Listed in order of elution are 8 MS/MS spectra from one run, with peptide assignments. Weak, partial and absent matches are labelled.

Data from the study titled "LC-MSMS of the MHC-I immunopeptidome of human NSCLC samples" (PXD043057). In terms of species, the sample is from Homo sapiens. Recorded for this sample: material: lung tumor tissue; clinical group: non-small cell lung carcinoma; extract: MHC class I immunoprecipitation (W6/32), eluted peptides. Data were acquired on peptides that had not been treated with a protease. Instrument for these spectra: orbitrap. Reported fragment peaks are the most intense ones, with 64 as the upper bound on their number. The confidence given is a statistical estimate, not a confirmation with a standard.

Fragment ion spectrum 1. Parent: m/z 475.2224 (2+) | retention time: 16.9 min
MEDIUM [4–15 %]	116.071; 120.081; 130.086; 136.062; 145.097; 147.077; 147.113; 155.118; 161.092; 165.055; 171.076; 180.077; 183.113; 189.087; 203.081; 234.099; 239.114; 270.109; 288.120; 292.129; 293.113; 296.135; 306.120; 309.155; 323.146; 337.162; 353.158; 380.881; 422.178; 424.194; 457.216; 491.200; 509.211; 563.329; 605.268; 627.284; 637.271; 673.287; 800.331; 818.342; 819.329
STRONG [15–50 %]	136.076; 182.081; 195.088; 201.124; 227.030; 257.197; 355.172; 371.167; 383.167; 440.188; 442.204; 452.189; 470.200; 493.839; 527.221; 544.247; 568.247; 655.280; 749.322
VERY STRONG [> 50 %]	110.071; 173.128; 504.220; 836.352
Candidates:
  ISSGTHGQY | high, 95%
Formula: C40H60N12O15
Calculated monoisotopic mass: 948.4301 Da
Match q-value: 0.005
Fragment annotation: 110.071 imm. H, 136.076 imm. Y, 173.128 a2, 182.081 y1, 183.113 b2-H2O, 201.124 b2, 292.129 y2-H2O, 293.113 y2-NH3, 296.135 GTH internal, 323.146 HGQ internal, 353.158 GTHG internal, 383.167 SGTH internal, 424.194 THGQ internal, 504.220 y4, 605.268 y5, 749.322 y7, 818.342 y8-H2O, 819.329 y8-NH3, 836.352 y8

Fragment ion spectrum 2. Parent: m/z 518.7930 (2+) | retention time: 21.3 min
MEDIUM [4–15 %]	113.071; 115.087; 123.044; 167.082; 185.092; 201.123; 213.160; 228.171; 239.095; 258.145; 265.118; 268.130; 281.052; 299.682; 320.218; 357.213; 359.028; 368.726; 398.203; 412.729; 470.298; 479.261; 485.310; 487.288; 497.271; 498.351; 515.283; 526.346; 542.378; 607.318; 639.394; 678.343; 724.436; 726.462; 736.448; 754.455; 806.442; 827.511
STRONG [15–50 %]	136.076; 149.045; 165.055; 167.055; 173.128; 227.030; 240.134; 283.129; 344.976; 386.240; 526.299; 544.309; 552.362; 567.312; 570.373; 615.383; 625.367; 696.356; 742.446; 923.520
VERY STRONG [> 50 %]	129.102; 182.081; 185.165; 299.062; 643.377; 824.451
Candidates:
  RLKATPSTY | moderate, 80%
  other | very low, 20%
Fragment annotation: 136.076 imm. Y, 182.081 y1, 265.118 y2-H2O, 283.129 y2, 368.726 b7-H2O++, 542.378 a5, 552.362 b5-H2O, 570.373 b5, 726.462 a7, 736.448 b7-H2O, 754.455 b7

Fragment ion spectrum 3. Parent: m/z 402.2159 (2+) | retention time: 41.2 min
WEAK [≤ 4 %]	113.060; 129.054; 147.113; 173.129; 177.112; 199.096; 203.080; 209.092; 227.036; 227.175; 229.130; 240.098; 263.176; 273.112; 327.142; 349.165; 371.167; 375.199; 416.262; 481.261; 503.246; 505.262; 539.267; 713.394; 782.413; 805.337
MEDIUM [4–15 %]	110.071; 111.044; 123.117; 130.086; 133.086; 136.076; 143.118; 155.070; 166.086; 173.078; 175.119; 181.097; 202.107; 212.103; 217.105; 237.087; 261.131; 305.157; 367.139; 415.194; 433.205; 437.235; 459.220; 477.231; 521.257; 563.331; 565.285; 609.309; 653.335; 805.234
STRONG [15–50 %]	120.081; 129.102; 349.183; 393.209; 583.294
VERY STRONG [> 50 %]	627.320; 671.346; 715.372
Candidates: unassigned

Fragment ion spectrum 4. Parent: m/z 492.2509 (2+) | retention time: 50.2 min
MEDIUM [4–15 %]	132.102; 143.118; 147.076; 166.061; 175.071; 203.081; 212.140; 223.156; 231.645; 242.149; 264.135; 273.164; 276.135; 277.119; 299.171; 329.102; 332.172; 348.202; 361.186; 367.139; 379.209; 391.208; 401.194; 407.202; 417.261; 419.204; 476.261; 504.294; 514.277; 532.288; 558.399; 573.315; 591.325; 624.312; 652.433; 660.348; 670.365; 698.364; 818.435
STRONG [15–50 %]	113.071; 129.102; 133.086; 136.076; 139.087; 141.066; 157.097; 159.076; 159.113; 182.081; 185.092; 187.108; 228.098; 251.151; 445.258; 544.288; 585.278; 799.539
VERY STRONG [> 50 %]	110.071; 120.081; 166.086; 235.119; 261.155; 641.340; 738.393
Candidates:
  ASSPPHLQF | high, 95%
Formula: C45H66N12O13
Calculated monoisotopic mass: 982.4872 Da
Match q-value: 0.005
Fragment annotation: 110.071 imm. H, 120.081 imm. F, 141.066 b2-H2O, 159.076 b2, 166.086 y1, 228.098 b3-H2O, 264.135 y4-NH3++, 276.135 y2-H2O, 277.119 y2-NH3, 332.172 PPH internal, 348.202 PHL internal, 361.186 y6-NH3++, 379.209 HLQ internal, 401.194 b8-NH3++, 419.204 SPPH internal, 445.258 PPHL internal, 476.261 PHLQ internal, 544.288 y4, 573.315 PPHLQ internal, 624.312 y5-NH3, 641.340 y5, 738.393 y6

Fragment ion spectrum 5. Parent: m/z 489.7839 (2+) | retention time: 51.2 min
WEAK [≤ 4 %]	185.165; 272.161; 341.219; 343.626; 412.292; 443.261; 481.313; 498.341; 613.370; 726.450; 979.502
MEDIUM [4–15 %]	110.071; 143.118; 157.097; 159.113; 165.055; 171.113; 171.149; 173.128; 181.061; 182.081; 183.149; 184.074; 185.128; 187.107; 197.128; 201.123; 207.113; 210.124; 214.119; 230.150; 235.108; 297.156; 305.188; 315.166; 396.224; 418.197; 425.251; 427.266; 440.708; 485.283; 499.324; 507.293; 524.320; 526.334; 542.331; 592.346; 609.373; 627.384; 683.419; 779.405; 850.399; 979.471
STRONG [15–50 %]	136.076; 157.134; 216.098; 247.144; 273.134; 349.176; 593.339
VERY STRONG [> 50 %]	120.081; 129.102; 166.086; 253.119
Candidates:
  ALKNVTVSF | high, 95%
Formula: C45H75N11O13
Calculated monoisotopic mass: 977.5546 Da
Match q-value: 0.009
Fragment annotation: 120.081 imm. F, 157.134 a2, 159.113 VS-CO internal, 166.086 y1, 173.128 VT-CO internal, 185.128 b2, 187.107 VS internal, 201.123 VT internal, 214.119 NV internal, 235.108 y2-H2O, 253.119 y2, 297.156 NVT-H2O internal, 305.188 b6-H2O++, 315.166 NVT internal, 427.266 b4, 443.261 KNVT internal, 498.341 a5, 526.334 b5, 609.373 b6-H2O, 627.384 b6, 726.450 b7

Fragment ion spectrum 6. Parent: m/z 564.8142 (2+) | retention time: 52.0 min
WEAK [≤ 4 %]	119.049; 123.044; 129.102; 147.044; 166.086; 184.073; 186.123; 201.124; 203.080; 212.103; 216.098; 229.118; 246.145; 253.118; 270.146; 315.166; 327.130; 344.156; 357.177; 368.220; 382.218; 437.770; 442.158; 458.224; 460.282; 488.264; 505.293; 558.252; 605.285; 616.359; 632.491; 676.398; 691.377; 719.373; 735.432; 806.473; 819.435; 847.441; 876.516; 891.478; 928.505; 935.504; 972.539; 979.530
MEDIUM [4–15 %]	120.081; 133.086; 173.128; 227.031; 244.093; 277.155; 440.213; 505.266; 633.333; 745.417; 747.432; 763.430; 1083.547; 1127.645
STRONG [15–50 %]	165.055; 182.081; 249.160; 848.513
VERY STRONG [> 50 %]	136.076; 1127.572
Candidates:
  SLMRKFIAY | high, 95%
Formula: C53H85N13O12S
Calculated monoisotopic mass: 1127.6161 Da
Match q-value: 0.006
Fragment annotation: 120.081 imm. F, 136.076 imm. Y, 173.128 a2, 182.081 y1, 201.124 b2, 253.118 y2, 382.218 b6++, 488.264 b4, 616.359 b5, 735.432 a6, 745.417 b6-H2O, 763.430 b6, 848.513 a7, 876.516 b7, 928.505 y7

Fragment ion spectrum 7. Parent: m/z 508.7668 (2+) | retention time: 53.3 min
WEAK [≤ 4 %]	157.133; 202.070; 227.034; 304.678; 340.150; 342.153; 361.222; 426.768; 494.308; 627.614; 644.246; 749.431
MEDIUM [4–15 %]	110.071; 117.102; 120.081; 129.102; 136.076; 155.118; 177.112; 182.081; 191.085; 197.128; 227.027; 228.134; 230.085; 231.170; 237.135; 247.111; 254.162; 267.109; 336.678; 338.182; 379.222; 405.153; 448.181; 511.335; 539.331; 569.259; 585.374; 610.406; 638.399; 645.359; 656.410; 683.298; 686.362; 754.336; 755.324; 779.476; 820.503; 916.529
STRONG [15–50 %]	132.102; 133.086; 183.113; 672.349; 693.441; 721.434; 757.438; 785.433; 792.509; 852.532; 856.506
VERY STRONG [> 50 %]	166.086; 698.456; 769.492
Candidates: no confident match

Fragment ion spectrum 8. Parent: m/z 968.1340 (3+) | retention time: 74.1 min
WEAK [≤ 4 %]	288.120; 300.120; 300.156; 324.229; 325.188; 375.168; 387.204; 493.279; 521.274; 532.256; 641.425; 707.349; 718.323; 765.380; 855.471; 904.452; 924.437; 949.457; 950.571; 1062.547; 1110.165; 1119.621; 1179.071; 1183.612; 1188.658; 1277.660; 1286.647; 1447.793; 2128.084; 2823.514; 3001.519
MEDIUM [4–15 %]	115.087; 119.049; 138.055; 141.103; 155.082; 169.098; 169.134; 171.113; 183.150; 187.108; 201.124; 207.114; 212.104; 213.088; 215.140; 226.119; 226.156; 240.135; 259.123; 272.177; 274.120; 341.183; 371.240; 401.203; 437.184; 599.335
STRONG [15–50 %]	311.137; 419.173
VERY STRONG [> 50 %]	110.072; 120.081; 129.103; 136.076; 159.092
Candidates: unknown